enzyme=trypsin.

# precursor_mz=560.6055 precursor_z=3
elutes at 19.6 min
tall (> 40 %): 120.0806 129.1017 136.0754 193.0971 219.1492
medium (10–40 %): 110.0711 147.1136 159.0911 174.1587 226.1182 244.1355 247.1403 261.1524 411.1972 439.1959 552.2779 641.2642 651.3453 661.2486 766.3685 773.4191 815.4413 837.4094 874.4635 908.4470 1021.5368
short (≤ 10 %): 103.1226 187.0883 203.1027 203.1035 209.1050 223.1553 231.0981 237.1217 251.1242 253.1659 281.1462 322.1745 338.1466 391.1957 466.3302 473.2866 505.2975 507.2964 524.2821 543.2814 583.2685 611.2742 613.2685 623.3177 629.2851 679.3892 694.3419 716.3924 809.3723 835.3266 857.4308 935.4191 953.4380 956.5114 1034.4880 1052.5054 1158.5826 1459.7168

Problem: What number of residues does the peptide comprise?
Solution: Length: 16 residues.

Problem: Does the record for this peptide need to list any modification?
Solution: None to report.

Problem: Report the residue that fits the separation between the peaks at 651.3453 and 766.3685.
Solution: The gap amounts to 115.0232; the matching residue is aspartate (D) at residue mass 115.0269.

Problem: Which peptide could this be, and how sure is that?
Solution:
1) GYTEAHIAADGSVFNK 0.99

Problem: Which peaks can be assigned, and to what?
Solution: 110.0711 (imm. H); 120.0806 (imm. F); 129.1017 (y1-18); 136.0754 (imm. Y); 147.1136 (y1); 193.0971 (a2); 203.1027 (internal TE-28); 209.1050 (internal AH); 231.0981 (internal TE); 261.1524 (y2); 338.1466 (internal EAH); 391.1957 (y3-17); 439.1959 (internal TEAH); 507.2964 (y4); 641.2642 (b6-18); 651.3453 (y6); 766.3685 (y7); 837.4094 (y8); 908.4470 (y9); 1021.5368 (y10); 1158.5826 (y11); 1459.7168 (y14)

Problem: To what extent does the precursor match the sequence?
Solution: The deviation from the calculated m/z of 560.6056 is -0.3 ppm.

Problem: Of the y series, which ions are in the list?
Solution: y1, y2, y4, y6, y7, y8, y9, y10, y11 and y14.

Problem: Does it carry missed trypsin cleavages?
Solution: It has none.